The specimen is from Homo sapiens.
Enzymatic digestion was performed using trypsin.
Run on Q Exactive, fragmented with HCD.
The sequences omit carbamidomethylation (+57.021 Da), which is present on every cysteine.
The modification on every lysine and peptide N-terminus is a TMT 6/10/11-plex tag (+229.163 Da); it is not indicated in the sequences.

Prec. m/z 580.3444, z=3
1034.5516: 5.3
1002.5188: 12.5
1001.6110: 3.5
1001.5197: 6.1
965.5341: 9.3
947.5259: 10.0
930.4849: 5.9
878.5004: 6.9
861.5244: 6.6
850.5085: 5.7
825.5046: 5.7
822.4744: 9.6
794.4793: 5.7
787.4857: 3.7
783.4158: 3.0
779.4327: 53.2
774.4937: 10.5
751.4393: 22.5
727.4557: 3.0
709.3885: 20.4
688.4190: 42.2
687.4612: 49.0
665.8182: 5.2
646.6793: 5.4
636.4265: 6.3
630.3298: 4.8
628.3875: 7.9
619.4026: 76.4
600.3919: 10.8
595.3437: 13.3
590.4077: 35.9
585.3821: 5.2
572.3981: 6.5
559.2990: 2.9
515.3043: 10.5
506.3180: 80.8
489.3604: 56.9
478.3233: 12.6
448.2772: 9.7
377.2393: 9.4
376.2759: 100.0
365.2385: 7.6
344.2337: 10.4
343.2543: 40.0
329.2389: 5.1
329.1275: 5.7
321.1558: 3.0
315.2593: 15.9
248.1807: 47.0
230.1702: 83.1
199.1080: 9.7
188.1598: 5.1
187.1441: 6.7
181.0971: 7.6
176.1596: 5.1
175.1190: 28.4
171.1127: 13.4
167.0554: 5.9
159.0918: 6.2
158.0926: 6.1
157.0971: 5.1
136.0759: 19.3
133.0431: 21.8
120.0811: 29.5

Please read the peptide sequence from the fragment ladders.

Since the precursor at m/z 580.3444 has charge 3+, its neutral mass is 1738.011 Da.

Reading from the C-terminal end, the y series starts at water plus a proton (19.018):
y1 376.2759: +357.2581 = K(+229.16)
y2 489.3604: +113.0845 = L/I
y3 590.4077: +101.0473 = T
y4 687.4612: +97.0535 = P
y5 774.4937: +87.0325 = S
y6 861.5244: +87.0307 = S
Intact peptide (MH+) less the final y ion: 877.49 = a gap (residues unknown)

Take a proton (1.007) as the start and read the b series from the N-terminus:
b1 343.2543: +342.2470 = L/I with the terminal +229.16
b2 506.3180: +163.0637 = Y
b3 619.4026: +113.0846 = L/I
b4 779.4327: +160.0301 = C(+57.02)
b5 878.5004: +99.0677 = V
b6 965.5341: +87.0337 = S

The assignment is LYLCVSSPTIK, and calculation gives its mass as 1738.010 Da. The steps do not tell L from I, so the letters chosen there are not shown by the ladders.

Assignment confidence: 99%
Peak assignments:
* 133.0431 = imm C(cam)
* 136.0759 = imm Y
* 171.1127 = internal PT-CO
* 181.0971 = internal PT-H2O
* 199.1080 = internal PT
* 230.1702 = tag ion
* 315.2593 = a(1)
* 343.2543 = b(1)
* 344.2337 = y(4)^2+
* 376.2759 = y(1)
* 478.3233 = a(2)
* 489.3604 = y(2)
* 506.3180 = b(2)
* 572.3981 = y(3)-H2O
* 590.4077 = y(3)
* 619.4026 = b(3)
* 687.4612 = y(4)
* 751.4393 = a(4)
* 774.4937 = y(5)
* 779.4327 = b(4)
* 850.5085 = a(5)
* 861.5244 = y(6)
* 878.5004 = b(5)
* 947.5259 = b(6)-H2O
* 965.5341 = b(6)
* 1034.5516 = b(7)-H2O